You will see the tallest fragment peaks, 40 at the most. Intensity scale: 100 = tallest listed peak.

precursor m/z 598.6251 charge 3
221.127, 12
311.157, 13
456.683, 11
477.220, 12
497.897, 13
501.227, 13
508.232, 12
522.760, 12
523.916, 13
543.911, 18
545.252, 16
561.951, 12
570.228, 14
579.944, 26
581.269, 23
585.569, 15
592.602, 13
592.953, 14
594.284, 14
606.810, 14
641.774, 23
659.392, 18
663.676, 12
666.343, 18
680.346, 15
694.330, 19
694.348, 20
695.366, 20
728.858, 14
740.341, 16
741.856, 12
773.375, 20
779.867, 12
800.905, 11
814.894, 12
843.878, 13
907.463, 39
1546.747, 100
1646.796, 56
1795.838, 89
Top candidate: FTADMAIHNVIGDSFR
Reliability: high
Mods: none
Monoisotopic mass: 1792.8567 Da
Mass error: -1.8 ppm
Matched intensity: 30%
Backbone bonds with an ion: 8 of 15
Protein: Urocanate hydratase (hutU, A5FIN3)
Protein positions: 556-571
Organism: Flavobacterium johnsoniae
Observed mass: 1792.853 Da
Peak assignments: 221.13 a2, 501.23 b9++, 522.76 y9++, 581.27 y5, 592.95 precursor-NH3+++, 680.35 y12++, 694.35 y6, 728.86 y13-H2O++, 773.38 y14++, 814.89 y15-H2O++, 907.46 y8, 1646.80 y15

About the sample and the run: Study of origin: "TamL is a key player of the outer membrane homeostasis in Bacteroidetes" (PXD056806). organism=Flavobacterium johnsoniae. Recorded for this sample: medium: CYE medium. The enzyme used for digestion was trypsin. Instrument of acquisition: timsTOF Pro.